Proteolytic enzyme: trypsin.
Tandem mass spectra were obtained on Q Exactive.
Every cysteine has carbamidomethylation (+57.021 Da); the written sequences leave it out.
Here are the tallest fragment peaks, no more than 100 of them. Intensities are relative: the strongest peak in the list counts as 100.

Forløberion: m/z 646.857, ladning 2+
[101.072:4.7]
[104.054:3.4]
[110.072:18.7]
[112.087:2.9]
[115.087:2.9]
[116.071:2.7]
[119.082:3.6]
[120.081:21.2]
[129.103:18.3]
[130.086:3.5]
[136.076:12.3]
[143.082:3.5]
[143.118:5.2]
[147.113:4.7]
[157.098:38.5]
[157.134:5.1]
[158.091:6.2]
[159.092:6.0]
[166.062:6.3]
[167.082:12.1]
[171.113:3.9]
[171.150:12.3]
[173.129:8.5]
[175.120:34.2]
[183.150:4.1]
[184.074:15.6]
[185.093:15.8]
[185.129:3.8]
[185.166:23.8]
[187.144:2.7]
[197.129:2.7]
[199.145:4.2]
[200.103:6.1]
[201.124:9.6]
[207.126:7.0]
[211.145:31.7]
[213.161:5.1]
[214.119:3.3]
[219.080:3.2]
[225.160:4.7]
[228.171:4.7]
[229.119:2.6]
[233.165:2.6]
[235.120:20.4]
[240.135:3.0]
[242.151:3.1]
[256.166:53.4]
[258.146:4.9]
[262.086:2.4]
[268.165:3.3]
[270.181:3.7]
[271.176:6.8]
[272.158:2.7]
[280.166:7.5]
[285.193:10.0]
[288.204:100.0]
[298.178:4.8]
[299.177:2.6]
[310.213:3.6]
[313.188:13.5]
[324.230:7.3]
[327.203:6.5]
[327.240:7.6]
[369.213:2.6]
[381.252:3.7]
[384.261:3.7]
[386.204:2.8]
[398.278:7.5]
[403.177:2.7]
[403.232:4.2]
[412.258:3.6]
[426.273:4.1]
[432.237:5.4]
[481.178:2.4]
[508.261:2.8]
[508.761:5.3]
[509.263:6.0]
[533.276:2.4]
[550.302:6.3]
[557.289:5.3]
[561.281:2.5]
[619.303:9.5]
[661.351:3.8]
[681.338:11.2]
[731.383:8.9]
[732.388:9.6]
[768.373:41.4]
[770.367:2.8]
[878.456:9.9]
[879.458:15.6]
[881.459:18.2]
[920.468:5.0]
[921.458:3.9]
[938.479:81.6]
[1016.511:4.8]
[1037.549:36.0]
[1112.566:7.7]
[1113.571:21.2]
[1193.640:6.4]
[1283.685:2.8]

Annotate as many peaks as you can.
y1 +R 175.12
y2 +L 288.20
y3 +D 403.23
y4 +F 550.30
y5 +M 681.34
y6 +S 768.37
y7 +L 881.46
y8 +G 938.48
y9 +V 1037.55
y11 +GV 1193.64
b2 +VG 157.10
b3 +V 256.17
b5 +VG 412.26
y1-NH3 158.09
y2-NH3 271.18
y3-NH3 386.20
y4-NH3 533.28
y8-H2O 920.47
y8-NH3 921.46
a2 129.10
a3 228.17
a5 384.26
internal GL-CO 143.12
internal GL 171.11
internal VV-CO 171.15
internal LS-CO 173.13
internal VV 199.15
internal LS 201.12
internal SM 219.08
internal DL 229.12
internal GLS-H2O 240.14
internal GLS 258.15
internal VGL 270.18
internal GVVG 313.19
internal SMFD 481.18
imm M 104.05
imm R-NH3 112.09
imm F 120.08

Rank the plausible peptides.
VGVVGLSMFDLR (near certain)

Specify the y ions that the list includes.
y1, y2, y3, y4, y5, y6, y7, y8, y9 and y11.

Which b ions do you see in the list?
b2, b3 and b5.

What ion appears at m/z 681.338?
m/z 681.338 represents y5, namely the last 5 residues (MFDLR), charge 1+.